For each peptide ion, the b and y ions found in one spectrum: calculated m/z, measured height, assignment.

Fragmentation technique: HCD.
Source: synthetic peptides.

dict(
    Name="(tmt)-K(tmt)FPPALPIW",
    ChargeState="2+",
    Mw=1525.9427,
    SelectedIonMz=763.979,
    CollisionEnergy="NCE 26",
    peaks={205.097: (4, "y1"), 318.181: (2, "y2"), 415.234: (46, "y3"), 500.323: (13, "b5++"), 528.318: (4, "y4"), 556.865: (83, "b6++"), 587.428: (7, "b1"), 605.392: (20, "b7++"), 661.934: (86, "b8++"), 696.408: (2, "y6"), 734.497: (16, "b2"), 793.461: (8, "y7"), 940.529: (2, "y8"), 999.639: (17, "b5"), 1112.723: (100, "b6"), 1322.860: (2, "b8")}
)

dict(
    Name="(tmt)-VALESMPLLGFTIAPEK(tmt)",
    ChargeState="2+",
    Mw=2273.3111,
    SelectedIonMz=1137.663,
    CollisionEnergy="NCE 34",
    peaks={329.239: (24, "b1"), 376.276: (26, "y1"), 400.276: (26, "b2"), 505.318: (2, "y2"), 513.360: (22, "b3"), 602.371: (100, "y3"), 642.402: (34, "b4"), 673.408: (43, "y4"), 707.929: (1, "y11++"), 729.434: (41, "b5"), 786.492: (9, "y5"), 860.475: (45, "b6"), 887.540: (10, "y6"), 957.528: (3, "b7"), 1034.608: (4, "y7"), 1070.612: (12, "b8"), 1091.630: (16, "y8"), 1183.696: (11, "b9"), 1204.714: (5, "y9"), 1240.717: (5, "b10"), 1317.798: (1, "y10"), 1387.786: (4, "b11"), 1414.851: (21, "y11"), 1488.833: (3, "b12"), 1545.891: (2, "y12"), 1601.917: (2, "b13"), 1632.923: (3, "y13"), 1672.955: (4, "b14")}
)

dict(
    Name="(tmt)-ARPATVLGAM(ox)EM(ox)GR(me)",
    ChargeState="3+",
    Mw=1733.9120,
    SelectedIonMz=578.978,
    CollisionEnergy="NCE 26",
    peaks={189.135: (14, "y1"), 335.138: (10, "y5++"), 363.727: (17, "b5++"), 393.191: (41, "y3"), 399.168: (25, "y7++"), 413.261: (32, "b6++"), 455.710: (27, "y8++"), 469.803: (97, "b7++"), 498.314: (19, "b8++"), 505.244: (13, "y9++"), 522.234: (11, "y4"), 533.832: (54, "b9++"), 607.350: (22, "b10++"), 669.269: (14, "y5"), 671.871: (100, "b11++"), 745.389: (21, "b12++"), 773.900: (32, "b13++"), 797.328: (51, "y7"), 825.514: (14, "b6"), 910.412: (16, "y8"), 938.598: (13, "b7")}
)

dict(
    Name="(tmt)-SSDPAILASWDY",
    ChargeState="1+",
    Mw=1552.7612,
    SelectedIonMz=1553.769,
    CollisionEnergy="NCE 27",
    peaks={317.202: (1, "b1"), 404.234: (2, "b2"), 519.261: (100, "b3"), 616.314: (1, "b4"), 687.351: (18, "b5"), 800.435: (57, "b6"), 913.519: (62, "b7"), 984.556: (65, "b8"), 1035.515: (20, "y9"), 1071.588: (40, "b9"), 1257.668: (16, "b10"), 1372.695: (61, "b11")}
)

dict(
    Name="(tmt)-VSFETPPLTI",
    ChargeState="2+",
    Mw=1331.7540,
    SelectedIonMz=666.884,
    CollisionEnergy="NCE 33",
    peaks={132.102: (6, "y1"), 233.150: (42, "y2"), 329.239: (10, "b1"), 416.271: (8, "b2"), 443.286: (6, "y4"), 540.339: (43, "y5"), 563.339: (12, "b3"), 641.387: (1, "y6"), 692.382: (49, "b4"), 793.429: (100, "b5"), 890.482: (2, "b6"), 1100.619: (9, "b8")}
)

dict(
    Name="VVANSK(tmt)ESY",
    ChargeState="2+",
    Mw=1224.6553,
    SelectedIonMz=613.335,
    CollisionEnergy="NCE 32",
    peaks={182.081: (10, "y1"), 199.144: (44, "b2"), 269.113: (10, "y2"), 270.181: (8, "b3"), 478.748: (4, "y6++"), 514.267: (6, "y7++"), 755.414: (15, "y4"), 828.514: (4, "b6"), 842.446: (32, "y5"), 956.489: (44, "y6"), 1027.526: (100, "y7"), 1126.594: (5, "y8")}
)